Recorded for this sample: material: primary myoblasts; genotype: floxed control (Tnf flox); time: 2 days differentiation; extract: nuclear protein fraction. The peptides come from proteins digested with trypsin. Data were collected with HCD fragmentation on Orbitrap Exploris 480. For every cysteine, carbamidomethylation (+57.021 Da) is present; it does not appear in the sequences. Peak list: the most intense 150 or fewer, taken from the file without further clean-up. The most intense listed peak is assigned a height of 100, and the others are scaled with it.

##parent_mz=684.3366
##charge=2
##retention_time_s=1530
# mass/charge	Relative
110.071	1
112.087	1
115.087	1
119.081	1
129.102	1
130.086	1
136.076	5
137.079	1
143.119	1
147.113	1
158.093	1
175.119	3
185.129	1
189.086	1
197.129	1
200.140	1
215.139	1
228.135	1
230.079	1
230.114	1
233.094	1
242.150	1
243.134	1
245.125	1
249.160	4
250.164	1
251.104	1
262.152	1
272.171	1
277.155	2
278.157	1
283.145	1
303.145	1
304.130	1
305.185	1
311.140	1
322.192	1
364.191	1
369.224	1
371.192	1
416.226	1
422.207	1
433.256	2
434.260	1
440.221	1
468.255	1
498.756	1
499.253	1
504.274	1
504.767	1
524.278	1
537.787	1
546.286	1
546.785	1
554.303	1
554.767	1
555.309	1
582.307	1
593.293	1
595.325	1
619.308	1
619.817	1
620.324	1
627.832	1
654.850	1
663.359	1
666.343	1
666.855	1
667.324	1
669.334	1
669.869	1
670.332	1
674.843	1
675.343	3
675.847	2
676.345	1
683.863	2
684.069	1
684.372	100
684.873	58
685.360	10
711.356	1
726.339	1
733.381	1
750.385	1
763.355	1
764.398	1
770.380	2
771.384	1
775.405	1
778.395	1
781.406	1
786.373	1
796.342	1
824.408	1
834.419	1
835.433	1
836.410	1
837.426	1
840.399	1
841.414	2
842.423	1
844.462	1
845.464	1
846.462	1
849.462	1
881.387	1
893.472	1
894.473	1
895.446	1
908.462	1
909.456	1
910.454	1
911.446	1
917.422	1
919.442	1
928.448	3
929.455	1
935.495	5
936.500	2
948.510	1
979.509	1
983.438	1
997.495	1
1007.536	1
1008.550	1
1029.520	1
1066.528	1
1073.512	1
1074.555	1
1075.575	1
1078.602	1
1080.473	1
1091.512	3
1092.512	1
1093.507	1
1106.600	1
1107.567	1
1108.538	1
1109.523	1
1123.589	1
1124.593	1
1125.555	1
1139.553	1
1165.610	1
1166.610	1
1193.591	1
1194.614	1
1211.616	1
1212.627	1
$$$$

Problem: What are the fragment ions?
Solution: 175.119 [y1]; 272.171 [y2]; 369.224 [y3]; 554.303 [y5]; 669.334 [y6]; 770.380 [y7]; 841.414 [y8]; 928.448 [y9]; 1091.512 [y10]; 277.155 [b2]; 440.221 [b3]; 158.093 [y1-NH3]; 422.207 [b3-H2O]; 249.160 [a2]; 233.094 [internal-YS-H2O]; 251.104 [internal-YS]; 112.087 [immonium R-NH3]; 136.076 [immonium Y]; 137.079 [immonium Y M+1]; 250.164 [a2 M+1]; 278.157 [b2 M+1]; 555.309 [y5 M+1]; 670.332 [y6 M+1]; 771.384 [y7 M+1]; 842.423 [y8 M+1]; 929.455 [y9 M+1]; 1092.512 [y10 M+1]; 1093.507 [y10 M+2]

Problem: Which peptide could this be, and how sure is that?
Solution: {"YLYSATDGQPPR": "99%"}
Probably co-isolated: LYRPGSVAYVSR (2+, m/z 684.38): 262.152 [y2]; 433.256 [b3]; 844.462 [b8]; 935.495 [y9]; 1007.536 [b9]; 1106.600 [b10]